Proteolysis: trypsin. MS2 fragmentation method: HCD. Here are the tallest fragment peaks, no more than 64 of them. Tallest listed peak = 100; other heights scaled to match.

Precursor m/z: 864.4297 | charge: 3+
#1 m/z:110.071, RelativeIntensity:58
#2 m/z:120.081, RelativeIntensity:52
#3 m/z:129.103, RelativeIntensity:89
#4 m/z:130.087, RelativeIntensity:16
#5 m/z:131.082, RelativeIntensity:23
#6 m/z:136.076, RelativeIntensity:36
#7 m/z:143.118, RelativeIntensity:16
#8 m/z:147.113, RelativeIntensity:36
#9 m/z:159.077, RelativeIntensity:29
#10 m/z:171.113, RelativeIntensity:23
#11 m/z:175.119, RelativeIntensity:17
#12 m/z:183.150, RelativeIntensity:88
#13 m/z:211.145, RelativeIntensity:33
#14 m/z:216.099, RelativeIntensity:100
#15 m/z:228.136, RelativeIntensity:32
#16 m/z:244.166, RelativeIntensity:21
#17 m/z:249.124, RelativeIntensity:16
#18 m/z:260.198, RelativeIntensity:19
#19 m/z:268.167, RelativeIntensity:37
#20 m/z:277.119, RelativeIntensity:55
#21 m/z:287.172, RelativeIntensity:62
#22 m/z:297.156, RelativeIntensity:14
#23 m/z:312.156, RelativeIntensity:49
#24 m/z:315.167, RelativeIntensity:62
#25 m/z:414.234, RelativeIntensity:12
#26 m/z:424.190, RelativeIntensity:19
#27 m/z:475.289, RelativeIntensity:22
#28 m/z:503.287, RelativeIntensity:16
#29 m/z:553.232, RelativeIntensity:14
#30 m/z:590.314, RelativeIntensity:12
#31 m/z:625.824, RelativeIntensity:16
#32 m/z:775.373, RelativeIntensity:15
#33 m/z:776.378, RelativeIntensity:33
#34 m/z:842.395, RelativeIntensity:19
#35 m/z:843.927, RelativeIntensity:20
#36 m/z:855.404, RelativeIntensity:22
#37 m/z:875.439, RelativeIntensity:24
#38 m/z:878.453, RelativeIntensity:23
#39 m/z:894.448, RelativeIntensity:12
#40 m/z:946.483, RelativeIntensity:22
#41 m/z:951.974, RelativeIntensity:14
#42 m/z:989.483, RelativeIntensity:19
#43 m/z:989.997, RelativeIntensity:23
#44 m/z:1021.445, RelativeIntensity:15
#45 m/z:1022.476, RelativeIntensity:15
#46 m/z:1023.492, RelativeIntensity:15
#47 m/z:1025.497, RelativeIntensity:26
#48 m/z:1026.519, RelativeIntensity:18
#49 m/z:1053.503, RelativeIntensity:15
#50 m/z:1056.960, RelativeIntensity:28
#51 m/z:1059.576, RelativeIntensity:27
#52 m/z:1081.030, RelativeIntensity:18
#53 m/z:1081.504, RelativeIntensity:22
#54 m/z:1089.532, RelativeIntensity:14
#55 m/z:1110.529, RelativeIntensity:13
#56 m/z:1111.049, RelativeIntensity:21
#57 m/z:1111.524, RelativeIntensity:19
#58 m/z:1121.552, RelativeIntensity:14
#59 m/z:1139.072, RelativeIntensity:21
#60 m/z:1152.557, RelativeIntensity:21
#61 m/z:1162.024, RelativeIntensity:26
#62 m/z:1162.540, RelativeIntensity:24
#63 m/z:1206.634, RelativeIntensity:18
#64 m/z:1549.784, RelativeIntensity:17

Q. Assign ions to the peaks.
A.
  110.071 H immonium
  120.081 F immonium
  129.103 y1-H2O
  130.087 y1-NH3
  131.082 a2
  143.118 int(AV-CO)
  147.113 y1
  159.077 b2
  171.113 int(AV)
  216.099 b3
  228.136 int(VQ)
  260.198 y2
  287.172 a4
  297.156 b4-H2O
  315.167 b4
  414.234 b5
  475.289 y4
  590.314 y5
  776.378 y7
  843.927 y15²⁺
  875.439 y8
  894.448 y16²⁺
  946.483 y9
  951.974 y17²⁺
  1025.497 y18²⁺
  1059.576 y10
  1081.030 y19-NH3²⁺
  1089.532 y19²⁺
  1139.072 y20²⁺
  1206.634 y11

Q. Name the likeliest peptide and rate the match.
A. SAGVVQFDTTQNHFLAVGEDSQIK, 0.99